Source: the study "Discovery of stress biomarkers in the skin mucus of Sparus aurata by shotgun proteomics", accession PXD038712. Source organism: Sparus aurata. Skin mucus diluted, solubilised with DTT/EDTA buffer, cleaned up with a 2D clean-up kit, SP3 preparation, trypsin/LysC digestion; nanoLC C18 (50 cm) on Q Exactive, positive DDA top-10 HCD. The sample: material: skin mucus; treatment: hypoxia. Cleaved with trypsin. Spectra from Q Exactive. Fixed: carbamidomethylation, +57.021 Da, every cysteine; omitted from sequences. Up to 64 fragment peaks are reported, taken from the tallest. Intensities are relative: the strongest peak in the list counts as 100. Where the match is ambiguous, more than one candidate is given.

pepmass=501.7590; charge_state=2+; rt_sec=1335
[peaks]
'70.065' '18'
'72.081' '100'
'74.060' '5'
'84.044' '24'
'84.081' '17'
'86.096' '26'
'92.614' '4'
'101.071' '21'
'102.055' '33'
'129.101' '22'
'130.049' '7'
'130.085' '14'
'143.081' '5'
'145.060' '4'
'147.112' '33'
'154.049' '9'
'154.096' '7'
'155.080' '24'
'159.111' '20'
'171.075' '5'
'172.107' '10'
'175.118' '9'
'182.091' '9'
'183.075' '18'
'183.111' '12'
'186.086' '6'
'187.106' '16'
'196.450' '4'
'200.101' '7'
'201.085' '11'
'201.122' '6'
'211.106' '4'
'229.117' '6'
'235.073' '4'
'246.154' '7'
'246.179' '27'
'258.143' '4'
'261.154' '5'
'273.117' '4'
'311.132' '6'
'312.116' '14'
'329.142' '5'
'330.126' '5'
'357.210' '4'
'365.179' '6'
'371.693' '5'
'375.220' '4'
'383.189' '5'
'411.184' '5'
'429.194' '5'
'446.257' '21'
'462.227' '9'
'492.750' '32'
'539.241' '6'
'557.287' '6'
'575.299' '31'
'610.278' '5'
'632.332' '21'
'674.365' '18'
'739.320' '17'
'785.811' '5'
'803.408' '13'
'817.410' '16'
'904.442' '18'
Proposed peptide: QAEVEAEVK (0.99)
Modifications: none
Calculated mass: 1001.5029 Da
Intensity explained: 66%
Cleavages seen: 7 of 8
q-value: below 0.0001
Order not shown by the fragments: Q1-A2
Annotated peaks:
- 72.081: V immonium
- 84.044: E-H2O immonium
- 84.081: K-NH3 immonium
- 101.071: a1+
- 102.055: E immonium
- 129.101: y1-H2O+
- 130.085: y1-NH3+
- 147.112: y1+
- 172.107: a2+
- 182.091: b2-H2O+
- 183.075: b2-NH3+
- 200.101: b2+
- 201.085: internal AE
- 201.122: internal EV-CO
- 211.106: internal EV-H2O
- 229.117: internal EV
- 246.179: y2+
- 311.132: b3-H2O+
- 312.116: b3-NH3+
- 329.142: b3+
- 330.126: internal EAE
- 357.210: y3-H2O+
- 375.220: y3+
- 411.184: b4-NH3+
- 429.194: internal AEVE
- 446.257: y4+
- 492.750: prec-H2O++
- 539.241: b5-H2O+
- 557.287: y5-H2O+
- 575.299: y5+
- 610.278: b6-H2O+
- 674.365: y6+
- 739.320: b7-H2O+
- 803.408: y7+